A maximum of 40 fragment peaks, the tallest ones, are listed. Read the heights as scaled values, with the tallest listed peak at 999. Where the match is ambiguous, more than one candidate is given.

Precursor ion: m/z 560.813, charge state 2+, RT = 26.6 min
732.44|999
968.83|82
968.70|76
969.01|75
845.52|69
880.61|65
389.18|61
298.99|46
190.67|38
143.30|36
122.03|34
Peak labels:
y6	732.44
y7	845.52
b3	389.18
Top candidate: M(+15.99)QIPYAIIR [highly likely]
Modified residues: oxidation on M1 | Elemental formula: C51H85N13O13S | Explained intensity: 71% | Bond coverage: 2 of 8 | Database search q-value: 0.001 | Observed mass: 1119.611 Da

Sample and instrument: The material is from Spironucleus salmonicida. Sample details: extract: native anti-HA co-immunoprecipitation eluate. Digestion: trypsin. Instrument = Orbitrap Fusion Lumos.